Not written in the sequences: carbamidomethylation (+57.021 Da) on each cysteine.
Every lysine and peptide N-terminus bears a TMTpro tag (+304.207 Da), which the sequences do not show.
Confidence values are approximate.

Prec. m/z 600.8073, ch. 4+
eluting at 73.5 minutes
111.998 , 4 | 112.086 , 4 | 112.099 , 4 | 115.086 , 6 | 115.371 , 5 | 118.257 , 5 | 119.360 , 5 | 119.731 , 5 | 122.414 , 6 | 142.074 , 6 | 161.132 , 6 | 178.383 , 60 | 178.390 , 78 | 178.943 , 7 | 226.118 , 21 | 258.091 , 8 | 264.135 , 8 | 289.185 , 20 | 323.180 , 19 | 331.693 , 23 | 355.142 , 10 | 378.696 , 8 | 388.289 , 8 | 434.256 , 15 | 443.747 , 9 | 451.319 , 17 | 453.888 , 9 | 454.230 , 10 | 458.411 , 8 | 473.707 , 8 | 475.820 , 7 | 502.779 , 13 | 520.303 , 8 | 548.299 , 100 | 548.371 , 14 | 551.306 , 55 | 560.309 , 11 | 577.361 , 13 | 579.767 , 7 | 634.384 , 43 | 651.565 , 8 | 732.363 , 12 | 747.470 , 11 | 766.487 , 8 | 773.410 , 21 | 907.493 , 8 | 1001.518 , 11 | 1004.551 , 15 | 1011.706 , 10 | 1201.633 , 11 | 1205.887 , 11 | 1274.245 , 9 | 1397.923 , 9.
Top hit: ENPQLDISPPCLGGS(ph)K
Match confidence: 0.99
Mods: phosphorylation on S15
Elemental formula: C88[13C]14H169N22[15N]4O35PS
Matched intensity: 51%
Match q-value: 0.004
Protein: BolA-like protein 1 (Bola1, Q9D8S9)
Precursor neutral mass: 2399.200 Da
Labelled peaks:
m/z 451.319: y1
m/z 732.363: y4
m/z 434.256: b1
m/z 548.299: b2
m/z 773.410: b4
m/z 1001.518: b6
m/z 1201.633: b8
m/z 577.361: y3-H3PO4
m/z 289.185: y3-H3PO4 2+
m/z 634.384: y4-H3PO4
m/z 747.470: y5-H3PO4
m/z 907.493: y6-H3PO4
m/z 1004.551: y7-H3PO4
m/z 502.779: y7-H3PO4 2+
m/z 551.306: y8-H3PO4 2+
m/z 520.303: a2
m/z 226.118: internal-PQ
m/z 258.091: internal-PC
m/z 355.142: internal-PPC
m/z 454.230: internal-PQLD

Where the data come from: The sample comes from Mus musculus. Sample conditions: strain: Collaborative Cross strains (mixed in multiplex); material: kidney; treatment: fasted 6 hours; extract: Fe-NTA phosphopeptide enrichment; multiplexed samples: male and female mice of 58 Collaborative Cross strains plus pooled reference. The protein sample was treated with trypsin for digestion. MS/MS fragmentation: HCD.